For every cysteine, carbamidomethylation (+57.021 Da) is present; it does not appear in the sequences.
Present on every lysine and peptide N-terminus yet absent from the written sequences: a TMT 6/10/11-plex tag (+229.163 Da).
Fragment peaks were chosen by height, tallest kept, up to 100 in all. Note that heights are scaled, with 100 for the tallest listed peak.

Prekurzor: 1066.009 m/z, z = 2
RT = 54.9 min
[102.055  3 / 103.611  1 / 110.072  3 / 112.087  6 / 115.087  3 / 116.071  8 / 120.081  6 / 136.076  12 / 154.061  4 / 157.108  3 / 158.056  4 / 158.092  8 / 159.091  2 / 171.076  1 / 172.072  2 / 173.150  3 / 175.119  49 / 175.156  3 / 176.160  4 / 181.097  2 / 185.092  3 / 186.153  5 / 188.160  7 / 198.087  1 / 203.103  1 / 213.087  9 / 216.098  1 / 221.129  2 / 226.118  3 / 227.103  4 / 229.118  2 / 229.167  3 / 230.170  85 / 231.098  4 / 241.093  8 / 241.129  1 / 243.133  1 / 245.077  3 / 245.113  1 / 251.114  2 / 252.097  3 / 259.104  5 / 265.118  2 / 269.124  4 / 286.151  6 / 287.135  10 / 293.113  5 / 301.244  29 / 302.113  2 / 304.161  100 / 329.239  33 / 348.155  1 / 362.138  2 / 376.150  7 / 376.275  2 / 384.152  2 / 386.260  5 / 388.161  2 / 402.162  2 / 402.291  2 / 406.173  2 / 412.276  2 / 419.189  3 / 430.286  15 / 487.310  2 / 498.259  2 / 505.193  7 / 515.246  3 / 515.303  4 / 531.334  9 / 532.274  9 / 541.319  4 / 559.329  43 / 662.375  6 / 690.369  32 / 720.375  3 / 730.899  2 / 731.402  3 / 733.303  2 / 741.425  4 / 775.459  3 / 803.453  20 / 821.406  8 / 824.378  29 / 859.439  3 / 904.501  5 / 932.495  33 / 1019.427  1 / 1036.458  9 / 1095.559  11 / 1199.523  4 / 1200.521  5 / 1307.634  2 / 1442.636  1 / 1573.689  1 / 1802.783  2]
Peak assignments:
102.055 → E immonium
112.087 → R-NH3 immonium
136.076 → Y immonium
157.108 → y_1-H2O
158.092 → y_1-NH3
175.119 → y_1
185.092 → PD-CO internal
203.103 → TE-CO internal
213.087 → PD internal
229.118 → LD internal
230.170 → tag ion
231.098 → TE internal
243.133 → LE internal
245.077 → DE internal
265.118 → EY-CO internal
286.151 → y_2-H2O
287.135 → y_2-NH3
293.113 → EY internal
301.244 → a_1
304.161 → y_2
329.239 → b_1
362.138 → TEM internal
376.150 → YPD internal
402.162 → y_3-NH3
402.291 → a_2
412.276 → b_2-H2O
419.189 → y_3
430.286 → b_2
505.193 → EYPD internal
515.246 → y_4-NH3
531.334 → a_3
532.274 → y_4
541.319 → b_3-H2O
559.329 → b_3
662.375 → a_4
690.369 → b_4
733.303 → PDYELD internal
775.459 → a_5
803.453 → b_5
824.378 → y_6
904.501 → a_6
932.495 → b_6
1019.427 → y_8-NH3
1036.458 → y_8
1095.559 → b_7
1199.523 → y_9
1200.521 → y_9 iso1
1307.634 → b_9
1802.783 → y_14
Possible sequences:
  VTEMLEYPDYELDER (near certain)
Chemical formula: C91[13C]4H144N19[15N]O33S; Calculated monoisotopic mass: 2130.0030 Da; Bond coverage: 12 of 14; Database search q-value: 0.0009; Protein: Titin (Ttn, A2ASS6); Neutral mass: 2130.003 Da; Stretches of unproven order: P8-D9, Y10-E11

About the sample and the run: Biological source: Mus musculus. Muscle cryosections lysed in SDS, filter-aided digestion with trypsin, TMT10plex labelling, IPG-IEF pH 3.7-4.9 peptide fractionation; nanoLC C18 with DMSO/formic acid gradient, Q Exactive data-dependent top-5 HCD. Proteins were cut into peptides with trypsin. Mass spectrometer: Q Exactive. Fragmentation method: HCD.